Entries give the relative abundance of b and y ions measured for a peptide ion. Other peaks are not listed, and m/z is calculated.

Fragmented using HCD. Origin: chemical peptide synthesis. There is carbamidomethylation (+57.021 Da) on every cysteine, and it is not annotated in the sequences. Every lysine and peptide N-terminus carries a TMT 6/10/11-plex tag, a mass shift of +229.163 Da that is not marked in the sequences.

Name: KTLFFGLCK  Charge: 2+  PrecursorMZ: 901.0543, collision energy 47
376.276 60 y1
536.306 33 y2
587.428 100 b1
649.390 14 y3
688.476 53 b2
706.412 25 y4
801.560 36 b3
853.480 16 y5
948.628 21 b4
1000.549 10 y6
1152.718 19 b6

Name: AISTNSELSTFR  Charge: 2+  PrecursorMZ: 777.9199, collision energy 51
175.119 54 y1
301.207 100 b1
322.187 13 y2
414.291 42 b2
423.235 4 y3
501.323 32 b3
510.267 5 y4
602.371 19 b4
623.351 7 y5
716.414 23 b5
803.446 10 b6
932.489 5 b7

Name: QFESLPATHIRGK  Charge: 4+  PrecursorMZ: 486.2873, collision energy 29
120.081 4 imm. F
358.229 10 b1
370.231 17 y8³⁺
376.276 3 y1
420.274 3 y5²⁺
433.297 3 y2
470.798 11 y6²⁺
505.297 10 b2
506.317 19 y7²⁺
554.843 100 y8²⁺
611.385 3 y9²⁺
634.340 13 b3
654.901 6 y10²⁺
721.372 28 b4
834.456 5 b5

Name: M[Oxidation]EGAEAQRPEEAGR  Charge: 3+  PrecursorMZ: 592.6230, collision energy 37
175.119 32 y1
232.140 4 y2
303.178 47 y3
329.661 18 y6²⁺
377.206 4 b1
407.712 4 y7²⁺
432.220 23 y4
471.741 3 y8²⁺
506.248 6 b2
507.260 74 y9²⁺
559.777 7 b8²⁺
561.263 9 y5
563.270 10 b3
607.300 7 y11²⁺
608.303 2 b9²⁺
634.307 10 b4
635.810 40 y12²⁺
658.315 100 y6
672.824 3 b10²⁺
700.332 43 y13²⁺
737.346 9 b11²⁺
763.349 15 b5
772.864 2 b12²⁺
801.375 4 b13²⁺
834.386 4 b6
962.445 2 b7

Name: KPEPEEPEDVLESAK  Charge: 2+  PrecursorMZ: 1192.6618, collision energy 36
376.276 24 y1
447.313 12 y2
534.345 27 y3
587.428 100 b1
663.387 13 y4
684.481 2 b2
755.396 16 b9²⁺
776.472 14 y5
786.404 3 y12²⁺
804.930 5 b10²⁺
813.523 26 b3
861.472 2 b11²⁺
875.540 24 y6
925.993 4 b12²⁺
990.567 7 y7
1039.619 8 b5
1168.661 17 b6
1216.662 31 y9
1345.705 6 y10
1509.784 12 b9
1571.800 13 y12
1721.936 3 b11
1797.896 17 y14

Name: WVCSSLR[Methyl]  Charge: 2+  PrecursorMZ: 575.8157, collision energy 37
189.135 100 y1
302.219 6 y2
389.251 11 y3
416.250 33 b1
476.283 6 y4
515.318 23 b2
636.313 9 y5
675.349 9 b3
735.382 20 y6
762.381 7 b4
849.413 14 b5

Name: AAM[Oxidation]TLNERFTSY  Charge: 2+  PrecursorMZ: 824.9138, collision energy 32
182.081 53 y1
269.113 82 y2
301.207 100 b1
372.244 76 b2
519.280 18 b3
566.803 29 b8²⁺
620.328 24 b4
673.330 65 y5
690.861 35 b10²⁺
733.412 24 b5
734.377 47 b11²⁺
802.373 18 y6
847.455 18 b6
916.416 24 y7
976.497 12 b7
1029.500 100 y8
1130.548 53 y9
1348.620 12 y11
1380.714 6 b10

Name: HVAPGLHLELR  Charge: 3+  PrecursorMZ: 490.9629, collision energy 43
175.119 30 y1
184.118 6 b1²⁺
233.652 6 b2²⁺
269.171 7 b3²⁺
288.203 48 y2
334.198 14 y5²⁺
346.208 3 b5²⁺
367.229 100 b1
417.246 15 y3
419.251 2 y7²⁺
466.298 48 b2
467.777 2 y8²⁺
530.330 36 y4
537.335 44 b3
667.389 20 y5
691.409 16 b5
780.473 2 y6
804.493 5 b6
837.494 8 y7
934.547 9 y8
1005.584 2 y9
1104.652 2 y10

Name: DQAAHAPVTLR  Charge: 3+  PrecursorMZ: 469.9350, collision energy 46
175.119 31 y1
288.203 4 y2
293.190 1 y5²⁺
345.197 33 b1
376.698 4 b5²⁺
389.251 11 y3
473.256 80 b2
488.319 11 y4
544.293 100 b3
585.372 36 y5
615.330 69 b4
617.343 1 b10²⁺
656.409 13 y6
752.389 1 b5
793.468 1 y7